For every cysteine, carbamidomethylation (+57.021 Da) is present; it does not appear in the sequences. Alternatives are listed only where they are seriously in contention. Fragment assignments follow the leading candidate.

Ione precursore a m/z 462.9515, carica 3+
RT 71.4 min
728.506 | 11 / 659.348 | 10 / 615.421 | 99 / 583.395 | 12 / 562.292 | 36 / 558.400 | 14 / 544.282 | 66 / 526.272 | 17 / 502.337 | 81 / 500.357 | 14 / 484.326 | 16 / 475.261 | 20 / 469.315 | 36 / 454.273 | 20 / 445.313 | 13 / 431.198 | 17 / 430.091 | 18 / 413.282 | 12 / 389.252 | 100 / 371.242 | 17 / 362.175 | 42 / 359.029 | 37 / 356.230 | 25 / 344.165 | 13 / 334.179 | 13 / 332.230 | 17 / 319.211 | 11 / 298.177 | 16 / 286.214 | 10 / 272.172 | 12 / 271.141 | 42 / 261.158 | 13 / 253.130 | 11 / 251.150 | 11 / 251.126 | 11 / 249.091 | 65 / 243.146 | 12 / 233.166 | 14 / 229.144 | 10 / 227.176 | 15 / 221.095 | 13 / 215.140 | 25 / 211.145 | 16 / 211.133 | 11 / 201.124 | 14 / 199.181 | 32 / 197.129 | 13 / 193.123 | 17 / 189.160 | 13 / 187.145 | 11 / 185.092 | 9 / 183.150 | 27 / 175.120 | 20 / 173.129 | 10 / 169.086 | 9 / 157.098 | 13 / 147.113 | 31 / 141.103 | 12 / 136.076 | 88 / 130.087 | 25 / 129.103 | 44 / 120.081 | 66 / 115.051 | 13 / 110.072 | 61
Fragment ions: y2 (389.252), y4 (615.421), y3 (502.337), b5-H2O (544.282), b2 (249.091), y1-H2O (129.103), b3 (362.175), b5 (562.292), int. ILK(gg) (469.315), y1 (147.113), y1-NH3 (130.087), b4 (475.261), y2-H2O (371.242), b3-CH4SO (298.177), y3-H2O (484.326), b3-H2O (344.165), a2 (221.095), a3 (334.179), y6++ (413.282), y5 (728.506), b6 (659.348), b2-CH4SO (185.092)
Peptide: M(ox)TLISPIILK(gg)K
Match probability: 0.99
Calculated mass: 1385.8316 Da
Matched intensity: 48%
Bond coverage: 9 of 10
Protein match: Lysine-specific demethylase 4B (KDM4B, O94953)
Protein positions: 243-253
Taxon: Homo sapiens

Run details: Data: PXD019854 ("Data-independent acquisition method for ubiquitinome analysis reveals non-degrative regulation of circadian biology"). The sample derives from Homo sapiens. Sample conditions: strain: U2OS; material: cells; treatment: MG132 (proteasome inhibitor); dose: 10 µM; time: 4 h; medium: DMEM with 10% fetal bovine serum; extract: diGly (K-ε-GG) antibody enrichment; fraction: pool P2. The digestion used trypsin. Peptides were fragmented with HCD and the spectra were recorded on Q Exactive.